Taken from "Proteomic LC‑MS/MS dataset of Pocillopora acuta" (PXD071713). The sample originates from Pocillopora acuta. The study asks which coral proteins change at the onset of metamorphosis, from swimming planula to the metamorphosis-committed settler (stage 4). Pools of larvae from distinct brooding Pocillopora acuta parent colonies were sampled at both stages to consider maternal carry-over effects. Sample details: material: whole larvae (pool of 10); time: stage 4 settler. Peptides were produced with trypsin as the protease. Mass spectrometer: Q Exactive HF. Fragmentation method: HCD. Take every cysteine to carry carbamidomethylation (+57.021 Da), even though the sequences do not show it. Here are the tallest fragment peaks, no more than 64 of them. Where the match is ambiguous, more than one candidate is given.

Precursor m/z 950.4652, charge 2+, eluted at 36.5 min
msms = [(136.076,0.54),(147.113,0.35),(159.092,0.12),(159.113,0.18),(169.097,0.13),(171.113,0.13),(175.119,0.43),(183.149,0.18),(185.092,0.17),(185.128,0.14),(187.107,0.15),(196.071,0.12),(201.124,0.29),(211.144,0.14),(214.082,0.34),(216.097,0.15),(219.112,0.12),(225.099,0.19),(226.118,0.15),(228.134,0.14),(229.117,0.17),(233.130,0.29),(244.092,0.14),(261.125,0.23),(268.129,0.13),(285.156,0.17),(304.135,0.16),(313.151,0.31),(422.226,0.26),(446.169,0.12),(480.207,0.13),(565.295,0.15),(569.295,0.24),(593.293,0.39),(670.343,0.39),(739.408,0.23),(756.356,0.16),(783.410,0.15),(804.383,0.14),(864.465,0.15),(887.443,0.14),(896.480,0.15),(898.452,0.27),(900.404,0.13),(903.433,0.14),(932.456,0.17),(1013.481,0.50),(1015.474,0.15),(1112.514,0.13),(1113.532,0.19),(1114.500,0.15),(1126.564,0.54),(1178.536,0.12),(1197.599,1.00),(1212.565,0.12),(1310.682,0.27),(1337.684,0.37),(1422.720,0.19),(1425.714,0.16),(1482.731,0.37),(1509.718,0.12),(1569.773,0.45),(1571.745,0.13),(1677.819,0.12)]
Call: GSSVSGDIAIDDITFSTSK
Confidence: confident, 99%
Could also be: none
Modified residues: none
Cleavages seen: 12 of 18
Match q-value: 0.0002
Observed mass: 1898.916 Da
Order taken from the database: G1-V4, D12-I13, S16-S18
Labelled peaks: 147.113 -> y1, 159.113 -> int(SV-CO), 169.097 -> int(SV-H2O), 185.128 -> int(IA), 187.107 -> int(SV), 201.124 -> int(DI-CO), 214.082 -> b3-H2O, 229.117 -> int(DI), 313.151 -> b4-H2O, 422.226 -> y4, 569.295 -> y5, 670.343 -> y6, 756.356 -> b9-H2O, 887.443 -> b10, 898.452 -> y8, 1013.481 -> y9, 1126.564 -> y10, 1197.599 -> y11, 1212.565 -> b13-H2O, 1310.682 -> y12, 1425.714 -> y13, 1482.731 -> y14, 1569.773 -> y15